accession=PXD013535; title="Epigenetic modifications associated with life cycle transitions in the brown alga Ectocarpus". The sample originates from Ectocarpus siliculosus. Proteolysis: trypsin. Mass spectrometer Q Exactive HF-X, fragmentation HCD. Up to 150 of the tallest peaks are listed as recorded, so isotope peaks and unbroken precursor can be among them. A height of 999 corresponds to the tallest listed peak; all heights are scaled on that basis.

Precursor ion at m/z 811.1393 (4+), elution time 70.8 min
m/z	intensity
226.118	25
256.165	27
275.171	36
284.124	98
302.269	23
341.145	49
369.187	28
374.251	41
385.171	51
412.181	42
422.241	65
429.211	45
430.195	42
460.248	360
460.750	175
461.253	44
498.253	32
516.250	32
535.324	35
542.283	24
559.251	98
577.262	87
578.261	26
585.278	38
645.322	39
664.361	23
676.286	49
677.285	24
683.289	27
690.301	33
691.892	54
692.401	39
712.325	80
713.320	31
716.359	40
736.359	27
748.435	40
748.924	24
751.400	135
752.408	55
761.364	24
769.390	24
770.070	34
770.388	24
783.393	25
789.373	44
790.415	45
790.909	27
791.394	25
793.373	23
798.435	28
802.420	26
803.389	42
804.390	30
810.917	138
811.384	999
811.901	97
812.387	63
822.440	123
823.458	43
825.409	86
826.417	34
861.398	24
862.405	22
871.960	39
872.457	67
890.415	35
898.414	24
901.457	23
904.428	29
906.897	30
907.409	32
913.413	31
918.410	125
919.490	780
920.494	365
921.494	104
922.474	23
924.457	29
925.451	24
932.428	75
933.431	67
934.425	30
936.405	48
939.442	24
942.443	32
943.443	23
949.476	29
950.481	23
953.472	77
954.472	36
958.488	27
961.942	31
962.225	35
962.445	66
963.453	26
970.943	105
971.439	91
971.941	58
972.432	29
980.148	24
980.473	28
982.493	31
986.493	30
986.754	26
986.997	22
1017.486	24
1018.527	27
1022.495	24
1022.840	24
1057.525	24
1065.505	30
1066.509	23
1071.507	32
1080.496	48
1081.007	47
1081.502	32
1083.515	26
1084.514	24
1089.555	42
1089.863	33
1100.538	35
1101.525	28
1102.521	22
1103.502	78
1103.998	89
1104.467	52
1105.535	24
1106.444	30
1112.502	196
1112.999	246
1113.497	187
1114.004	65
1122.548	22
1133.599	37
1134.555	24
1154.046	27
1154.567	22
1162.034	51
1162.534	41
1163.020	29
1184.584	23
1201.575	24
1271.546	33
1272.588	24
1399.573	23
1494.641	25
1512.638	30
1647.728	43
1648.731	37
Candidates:
* EGDKFPM[+15.9949]DSTFQIKGDAGPADVPASEIFAGK 0.99
Modified residues: oxidation on M7 | Molecular formula: C143H217N35O49S | Mass error: -0.1 ppm | Cleavages seen: 17 of 30 | Residues whose order the peaks leave open: E1-K4, P6-D8, S9-F11, I13-D16, P19-A20, A29-K31
Identified fragments: 226.118: AGP internal | 275.171: y3 | 284.124: PAD internal | 341.145: DAGP internal | 385.171: PASE internal | 412.181: b4-H2O | 422.241: y4 | 430.195: b4 | 460.248: y9^2 | 460.750: y9^2 isotope | 461.253: y9^2 2nd isotope | 535.324: y5 | 559.251: b5-H2O | 577.262: b5 | 578.261: b5 isotope | 645.322: PASEIF internal | 664.361: y6 | 751.400: y7 | 752.408: y7 isotope | 769.390: y23^3 | 822.440: y8 | 898.414: b16-NH3^2 | 906.897: b16^2 | 919.490: y9 | 920.494: y9 isotope | 921.494: y9 2nd isotope | 942.443: b17^2 | 961.942: b18-H2O^2 | 962.445: b18-H2O^2 isotope | 970.943: b18^2 | 971.439: b18^2 isotope | 971.941: b18^2 2nd isotope | 1103.502: b21-H2O^2 | 1103.998: b21-H2O^2 isotope | 1106.444: b10-H2O | 1112.502: b21^2 | 1112.999: b21^2 isotope | 1113.497: b21^2 2nd isotope | 1114.004: b21^2 3rd isotope | 1133.599: y11 | 1162.034: b22^2 | 1162.534: b22^2 isotope | 1201.575: b23-H2O^2 | 1271.546: b11 | 1399.573: b12 | 1494.641: b13-H2O